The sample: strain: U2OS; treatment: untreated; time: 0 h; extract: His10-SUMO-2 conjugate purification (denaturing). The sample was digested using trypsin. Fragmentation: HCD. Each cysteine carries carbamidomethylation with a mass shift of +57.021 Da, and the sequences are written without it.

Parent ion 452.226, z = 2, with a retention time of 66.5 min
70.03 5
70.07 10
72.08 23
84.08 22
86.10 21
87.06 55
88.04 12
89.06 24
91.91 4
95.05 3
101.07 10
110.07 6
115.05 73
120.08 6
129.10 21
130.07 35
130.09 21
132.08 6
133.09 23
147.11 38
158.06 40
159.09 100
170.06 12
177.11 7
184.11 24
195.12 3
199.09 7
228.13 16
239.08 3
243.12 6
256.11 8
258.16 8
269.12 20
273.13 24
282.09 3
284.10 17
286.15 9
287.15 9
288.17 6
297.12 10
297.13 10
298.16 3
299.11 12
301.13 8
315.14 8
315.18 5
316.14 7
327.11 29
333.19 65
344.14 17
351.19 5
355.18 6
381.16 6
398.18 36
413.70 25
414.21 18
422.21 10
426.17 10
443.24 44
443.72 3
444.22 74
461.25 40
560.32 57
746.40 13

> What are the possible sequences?
[Carbamyl]-NWVQWK
Estimated confidence: 99%

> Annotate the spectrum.
72.08 -> imm(V), 84.08 -> imm(K-NH3), 87.06 -> imm(N), 101.07 -> imm(Q), 129.10 -> y1-H2O+, 130.09 -> y1-NH3+, 147.11 -> y1+, 158.06 -> b1+, 159.09 -> imm(W), 228.13 -> int(VQ), 258.16 -> int(WV-CO), 286.15 -> int(WV), 287.15 -> int(QW-CO), 315.14 -> int(QW), 315.18 -> y2-H2O+, 316.14 -> a2+, 327.11 -> b2-NH3+, 333.19 -> y2+, 344.14 -> b2+, 414.21 -> int(WVQ), 426.17 -> b3-NH3+, 443.24 -> y3-H2O+, 443.72 -> precursor-NH3++, 444.22 -> y3-NH3+, 461.25 -> y3+, 560.32 -> y4+, 746.40 -> y5+

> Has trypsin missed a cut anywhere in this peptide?
No, none.

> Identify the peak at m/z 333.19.
It is y2+ at m/z 333.19: the last 2 residues (WK), charge 1+.

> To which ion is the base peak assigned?
m/z 159.09 is identified as imm(W), representing the immonium ion of tryptophan.